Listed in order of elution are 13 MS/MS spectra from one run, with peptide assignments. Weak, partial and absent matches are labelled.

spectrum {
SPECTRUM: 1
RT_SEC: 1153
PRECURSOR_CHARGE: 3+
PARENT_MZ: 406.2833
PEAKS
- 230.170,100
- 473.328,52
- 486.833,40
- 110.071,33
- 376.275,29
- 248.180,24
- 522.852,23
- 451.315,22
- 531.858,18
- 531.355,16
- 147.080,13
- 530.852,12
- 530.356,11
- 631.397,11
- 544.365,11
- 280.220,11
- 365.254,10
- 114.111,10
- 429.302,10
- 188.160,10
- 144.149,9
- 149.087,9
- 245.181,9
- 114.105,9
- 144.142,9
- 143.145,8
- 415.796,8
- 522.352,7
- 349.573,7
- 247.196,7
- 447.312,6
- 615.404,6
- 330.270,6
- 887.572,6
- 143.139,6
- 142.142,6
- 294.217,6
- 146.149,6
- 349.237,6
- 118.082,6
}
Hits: unidentified
Precursor neutral mass: 1215.828 Da

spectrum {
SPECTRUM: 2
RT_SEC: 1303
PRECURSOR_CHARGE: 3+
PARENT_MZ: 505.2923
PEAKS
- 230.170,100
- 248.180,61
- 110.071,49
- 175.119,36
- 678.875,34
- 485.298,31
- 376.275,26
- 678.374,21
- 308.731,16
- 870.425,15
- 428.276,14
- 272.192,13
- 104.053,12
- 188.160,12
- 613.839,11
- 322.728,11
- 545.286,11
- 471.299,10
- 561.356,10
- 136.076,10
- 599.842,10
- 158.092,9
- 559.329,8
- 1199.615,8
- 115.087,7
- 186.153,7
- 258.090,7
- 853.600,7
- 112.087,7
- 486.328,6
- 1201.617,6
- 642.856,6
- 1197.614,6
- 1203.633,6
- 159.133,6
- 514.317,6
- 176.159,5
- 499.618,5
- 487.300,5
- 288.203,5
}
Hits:
  [TMT6plex]-GK[TMT6plex]PNNPC[Carbamidomethyl]LR | 0.80
Precursor neutral mass: 1512.855 Da
Interpreted peaks:
ion	m/z
y1	175.119
y2	288.203
y4	545.286
y7	870.425
b2 2+	322.728
b4 2+	428.276
b5 2+	485.298
b7 2+	613.839
y1-NH3	158.092
precursor-NH3 3+	499.618
imm. R-NH3	112.087
cleaved tag	230.170

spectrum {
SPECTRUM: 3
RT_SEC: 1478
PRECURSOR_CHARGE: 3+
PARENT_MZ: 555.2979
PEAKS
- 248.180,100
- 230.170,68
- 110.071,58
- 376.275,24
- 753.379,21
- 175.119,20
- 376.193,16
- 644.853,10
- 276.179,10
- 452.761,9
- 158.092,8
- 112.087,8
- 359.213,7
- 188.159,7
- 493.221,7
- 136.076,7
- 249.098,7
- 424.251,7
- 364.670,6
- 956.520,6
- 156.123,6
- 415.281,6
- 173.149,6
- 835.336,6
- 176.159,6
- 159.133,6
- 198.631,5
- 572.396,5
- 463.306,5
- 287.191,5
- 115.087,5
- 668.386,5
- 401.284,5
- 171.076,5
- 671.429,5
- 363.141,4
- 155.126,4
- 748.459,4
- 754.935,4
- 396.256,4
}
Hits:
  [TMT6plex]-ELK[TMT6plex]PC[Carbamidomethyl]SDGSGR | 0.60
Precursor neutral mass: 1662.872 Da
Interpreted peaks:
ion	m/z
y1	175.119
y4	376.193
y8	835.336
b1	359.213
b3 2+	415.281
b7 2+	644.853
y1-NH3	158.092
imm. R-NH3	112.087
cleaved tag	230.170

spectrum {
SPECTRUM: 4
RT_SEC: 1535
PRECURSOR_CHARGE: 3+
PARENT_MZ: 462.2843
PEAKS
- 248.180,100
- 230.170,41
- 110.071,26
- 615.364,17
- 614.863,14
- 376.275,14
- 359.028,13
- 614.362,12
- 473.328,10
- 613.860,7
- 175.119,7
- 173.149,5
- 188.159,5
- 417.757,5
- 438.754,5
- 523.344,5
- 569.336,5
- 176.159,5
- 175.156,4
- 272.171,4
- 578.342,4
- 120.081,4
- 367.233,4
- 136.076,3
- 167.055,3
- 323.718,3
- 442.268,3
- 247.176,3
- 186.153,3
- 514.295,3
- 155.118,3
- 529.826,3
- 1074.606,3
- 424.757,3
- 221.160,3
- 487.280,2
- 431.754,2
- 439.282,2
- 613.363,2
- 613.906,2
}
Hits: no peptide assigned
Precursor neutral mass: 1383.831 Da

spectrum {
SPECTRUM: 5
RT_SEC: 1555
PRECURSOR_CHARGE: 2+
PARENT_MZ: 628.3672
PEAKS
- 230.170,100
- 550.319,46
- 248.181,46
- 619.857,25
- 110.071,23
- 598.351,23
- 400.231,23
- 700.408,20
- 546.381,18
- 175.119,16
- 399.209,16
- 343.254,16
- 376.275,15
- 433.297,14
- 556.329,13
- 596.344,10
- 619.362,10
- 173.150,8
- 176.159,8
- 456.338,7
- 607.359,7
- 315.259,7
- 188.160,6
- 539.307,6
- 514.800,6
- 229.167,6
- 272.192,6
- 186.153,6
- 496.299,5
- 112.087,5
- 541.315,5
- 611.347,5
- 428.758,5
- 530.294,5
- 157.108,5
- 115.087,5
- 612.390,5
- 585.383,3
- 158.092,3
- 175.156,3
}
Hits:
  [TMT6plex]-LIEDRPGAR | 0.80
Precursor neutral mass: 1254.720 Da
Interpreted peaks:
ion	m/z
y1	175.119
y4	400.231
y5	556.329
b1	343.254
b2	456.338
b3	585.383
b4	700.408
b5 2+	428.758
b8 2+	541.315
y1-H2O	157.108
y1-NH3	158.092
y5-NH3	539.307
a1	315.259
precursor-H2O 2+	619.362
precursor-NH3 2+	619.857
imm. R-NH3	112.087
cleaved tag	230.170

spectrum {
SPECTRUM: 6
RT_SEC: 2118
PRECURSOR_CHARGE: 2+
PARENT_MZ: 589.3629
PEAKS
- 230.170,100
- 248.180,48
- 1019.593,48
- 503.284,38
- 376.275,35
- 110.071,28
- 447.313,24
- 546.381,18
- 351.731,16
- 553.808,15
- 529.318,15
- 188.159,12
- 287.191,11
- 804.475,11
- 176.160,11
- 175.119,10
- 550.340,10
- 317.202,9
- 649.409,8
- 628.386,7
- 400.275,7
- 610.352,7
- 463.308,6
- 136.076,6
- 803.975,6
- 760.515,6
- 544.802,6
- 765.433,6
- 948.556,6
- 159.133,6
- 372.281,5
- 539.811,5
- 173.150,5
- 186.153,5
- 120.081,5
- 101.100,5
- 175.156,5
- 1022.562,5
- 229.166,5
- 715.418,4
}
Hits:
  [TMT6plex]-GLEVSSK[TMT6plex] | 0.90
Modifications: a TMT 6/10/11-plex tag on the N-terminus and a TMT 6/10/11-plex tag on K7
Mass error: -0.6 ppm
Backbone bonds with an ion: 6 of 6
Precursor neutral mass: 1176.711 Da
Interpreted peaks:
ion	m/z
y1	376.275
y2	463.308
y3	550.340
y4	649.409
b1	287.191
b2	400.275
b3	529.318
b4	628.386
b5	715.418
a2	372.281
cleaved tag	230.170

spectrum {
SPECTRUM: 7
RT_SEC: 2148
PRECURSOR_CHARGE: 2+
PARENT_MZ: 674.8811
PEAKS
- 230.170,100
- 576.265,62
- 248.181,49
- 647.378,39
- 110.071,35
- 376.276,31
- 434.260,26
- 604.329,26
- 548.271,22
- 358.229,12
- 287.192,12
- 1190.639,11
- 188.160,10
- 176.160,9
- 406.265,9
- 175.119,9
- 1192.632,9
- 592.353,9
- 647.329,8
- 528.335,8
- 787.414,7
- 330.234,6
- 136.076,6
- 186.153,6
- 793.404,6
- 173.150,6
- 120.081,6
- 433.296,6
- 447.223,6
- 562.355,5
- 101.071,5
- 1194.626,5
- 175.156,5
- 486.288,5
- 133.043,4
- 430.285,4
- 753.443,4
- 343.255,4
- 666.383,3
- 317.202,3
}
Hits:
  [TMT6plex]-QQTAEWK[TMT6plex] | 0.65
Precursor neutral mass: 1347.748 Da
Interpreted peaks:
ion	m/z
y1	376.276
y2	562.355
b1	358.229
b2	486.288
b5	787.414
a1	330.234
imm. Q	101.071
cleaved tag	230.170

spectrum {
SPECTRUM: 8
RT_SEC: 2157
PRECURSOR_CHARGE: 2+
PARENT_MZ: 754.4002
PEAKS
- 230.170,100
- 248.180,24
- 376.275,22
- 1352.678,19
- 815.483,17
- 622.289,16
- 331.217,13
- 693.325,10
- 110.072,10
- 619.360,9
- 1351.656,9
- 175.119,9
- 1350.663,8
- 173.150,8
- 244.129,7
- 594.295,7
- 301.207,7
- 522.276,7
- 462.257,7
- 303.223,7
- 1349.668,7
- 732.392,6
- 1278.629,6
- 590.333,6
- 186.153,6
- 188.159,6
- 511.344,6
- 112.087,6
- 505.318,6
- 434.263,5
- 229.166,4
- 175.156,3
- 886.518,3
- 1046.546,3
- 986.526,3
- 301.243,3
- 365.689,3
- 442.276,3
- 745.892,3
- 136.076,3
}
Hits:
  [TMT6plex]-TMC[Carbamidomethyl]APVNEK[TMT6plex] | 0.95
Modifications: a TMT 6/10/11-plex tag on the N-terminus, carbamidomethylation on C3 and a TMT 6/10/11-plex tag on K9
Mass error: -5.4 ppm
Backbone bonds with an ion: 7 of 8
Precursor neutral mass: 1506.786 Da
Interpreted peaks:
ion	m/z
y1	376.275
y2	505.318
y3	619.360
y5	815.483
y6	886.518
y7	1046.546
b1	331.217
b2	462.257
b3	622.289
b4	693.325
a1	303.223
a2	434.263
a3	594.295
precursor-NH3 2+	745.892
cleaved tag	230.170

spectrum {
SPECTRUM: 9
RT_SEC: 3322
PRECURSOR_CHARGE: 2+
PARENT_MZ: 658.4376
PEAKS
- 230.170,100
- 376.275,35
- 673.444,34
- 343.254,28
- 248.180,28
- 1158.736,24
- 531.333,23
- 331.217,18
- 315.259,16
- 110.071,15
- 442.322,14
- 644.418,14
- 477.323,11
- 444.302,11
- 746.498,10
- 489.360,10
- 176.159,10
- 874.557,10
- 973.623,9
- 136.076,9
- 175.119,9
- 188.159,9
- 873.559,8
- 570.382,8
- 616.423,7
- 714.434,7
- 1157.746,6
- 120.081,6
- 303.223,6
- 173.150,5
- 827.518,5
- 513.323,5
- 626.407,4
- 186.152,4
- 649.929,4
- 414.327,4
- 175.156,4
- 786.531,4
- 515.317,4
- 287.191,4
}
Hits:
  [TMT6plex]-LVQGSILK[TMT6plex] | 0.90
Modifications: a TMT 6/10/11-plex tag on the N-terminus and a TMT 6/10/11-plex tag on K8
Mass error: -2.6 ppm
Backbone bonds with an ion: 6 of 7
Precursor neutral mass: 1314.861 Da
Interpreted peaks:
ion	m/z
y1	376.275
y2	489.360
y5	746.498
y6	874.557
y7	973.623
b1	343.254
b2	442.322
b3	570.382
b5	714.434
b6	827.518
a1	315.259
a2	414.327
precursor-NH3 2+	649.929
cleaved tag	230.170
Likely interfering peptide: [TMT6plex]-TISLPVTK[TMT6plex], charge 2, m/z 658.93; its peaks: b2 444.302, y2 477.323, b3 531.333, b4 644.418, y4 673.444, y5 786.531, y6 873.559

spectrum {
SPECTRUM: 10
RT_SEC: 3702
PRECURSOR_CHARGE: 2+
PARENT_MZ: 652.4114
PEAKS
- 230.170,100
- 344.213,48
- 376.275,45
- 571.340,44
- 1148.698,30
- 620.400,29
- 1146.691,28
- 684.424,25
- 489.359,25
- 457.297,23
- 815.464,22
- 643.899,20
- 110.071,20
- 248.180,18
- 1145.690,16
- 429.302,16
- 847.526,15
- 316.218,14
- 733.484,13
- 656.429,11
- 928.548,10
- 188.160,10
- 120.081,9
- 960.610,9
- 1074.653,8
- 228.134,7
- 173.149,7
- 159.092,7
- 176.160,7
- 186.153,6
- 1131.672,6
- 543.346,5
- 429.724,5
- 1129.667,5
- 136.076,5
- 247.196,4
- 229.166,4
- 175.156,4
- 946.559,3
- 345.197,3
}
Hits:
  [TMT6plex]-NLNIMLK[TMT6plex] | 0.95
Modifications: a TMT 6/10/11-plex tag on the N-terminus and a TMT 6/10/11-plex tag on K7
Mass error: -1.3 ppm
Backbone bonds with an ion: 6 of 6
Precursor neutral mass: 1302.808 Da
Interpreted peaks:
ion	m/z
y1	376.275
y2	489.359
y3	620.400
y4	733.484
y5	847.526
y6	960.610
b1	344.213
b2	457.297
b3	571.340
b4	684.424
b5	815.464
b6	928.548
a1	316.218
a2	429.302
a3	543.346
a4	656.429
precursor-NH3 2+	643.899
internal-LN	228.134
cleaved tag	230.170

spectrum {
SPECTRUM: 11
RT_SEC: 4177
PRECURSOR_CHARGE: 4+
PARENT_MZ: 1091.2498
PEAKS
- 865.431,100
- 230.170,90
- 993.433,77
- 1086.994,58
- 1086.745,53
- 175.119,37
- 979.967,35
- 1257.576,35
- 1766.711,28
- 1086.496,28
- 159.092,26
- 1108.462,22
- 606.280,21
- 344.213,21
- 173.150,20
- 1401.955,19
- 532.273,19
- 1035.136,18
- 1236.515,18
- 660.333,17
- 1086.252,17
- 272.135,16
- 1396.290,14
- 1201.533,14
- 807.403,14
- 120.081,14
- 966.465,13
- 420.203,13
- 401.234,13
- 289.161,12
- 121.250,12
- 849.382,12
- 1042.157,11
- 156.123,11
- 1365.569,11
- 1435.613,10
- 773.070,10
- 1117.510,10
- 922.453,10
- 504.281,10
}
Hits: unidentified
Precursor neutral mass: 4360.970 Da

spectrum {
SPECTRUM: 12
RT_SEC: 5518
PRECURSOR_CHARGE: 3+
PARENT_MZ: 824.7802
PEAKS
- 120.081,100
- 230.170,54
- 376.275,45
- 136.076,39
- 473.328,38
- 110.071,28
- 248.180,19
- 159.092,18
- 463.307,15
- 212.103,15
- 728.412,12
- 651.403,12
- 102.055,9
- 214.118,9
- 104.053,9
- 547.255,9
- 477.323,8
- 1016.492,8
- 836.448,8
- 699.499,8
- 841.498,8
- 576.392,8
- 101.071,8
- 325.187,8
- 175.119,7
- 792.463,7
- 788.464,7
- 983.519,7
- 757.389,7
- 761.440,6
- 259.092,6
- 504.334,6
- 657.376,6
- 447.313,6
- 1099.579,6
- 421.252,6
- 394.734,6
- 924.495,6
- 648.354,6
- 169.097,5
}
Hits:
  [TMT6plex]-IDAQAIEEFYGLTSEISK[TMT6plex] | 0.90
Modifications: a TMT 6/10/11-plex tag on the N-terminus and a TMT 6/10/11-plex tag on K18
Mass error: -0.5 ppm
Backbone bonds with an ion: 8 of 17
Precursor neutral mass: 2471.319 Da
Interpreted peaks:
ion	m/z
y1	376.275
y2	463.307
y3	576.392
y5	792.463
b4	657.376
b5	728.412
b6	841.498
b8	1099.579
internal-EE	259.092
imm. Q	101.071
imm. E	102.055
imm. F	120.081
imm. Y	136.076
cleaved tag	230.170

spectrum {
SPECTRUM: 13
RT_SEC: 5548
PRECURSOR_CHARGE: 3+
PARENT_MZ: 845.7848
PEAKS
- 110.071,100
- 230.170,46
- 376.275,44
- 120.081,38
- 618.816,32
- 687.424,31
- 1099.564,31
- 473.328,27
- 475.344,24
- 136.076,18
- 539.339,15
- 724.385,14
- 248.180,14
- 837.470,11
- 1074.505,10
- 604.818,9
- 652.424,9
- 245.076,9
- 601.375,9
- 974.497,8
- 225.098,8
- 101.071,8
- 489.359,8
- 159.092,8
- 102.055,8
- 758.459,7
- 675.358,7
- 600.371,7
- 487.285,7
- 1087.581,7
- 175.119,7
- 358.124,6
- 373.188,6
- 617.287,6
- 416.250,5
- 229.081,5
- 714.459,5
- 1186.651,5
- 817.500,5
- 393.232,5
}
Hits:
  [TMT6plex]-EFFALFDHIVLGDDPDVK[TMT6plex] | 0.98
Modifications: a TMT 6/10/11-plex tag on the N-terminus and a TMT 6/10/11-plex tag on K18
Mass error: -5.4 ppm
Backbone bonds with an ion: 10 of 17
Precursor neutral mass: 2534.333 Da
Interpreted peaks:
ion	m/z
y1	376.275
y2	475.344
y4	687.424
y7	974.497
y8	1087.581
y9	1186.651
b4	724.385
b5	837.470
b7	1099.564
b8 2+	618.816
b9 2+	675.358
imm. E	102.055
imm. H	110.071
imm. F	120.081
cleaved tag	230.170

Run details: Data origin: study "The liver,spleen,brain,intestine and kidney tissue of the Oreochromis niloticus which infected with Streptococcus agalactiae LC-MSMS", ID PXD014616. The sample was taken from Oreochromis niloticus niloticus. The sample: fraction: 10. Digestion: trypsin. MS/MS on Q Exactive, fragmentation by HCD.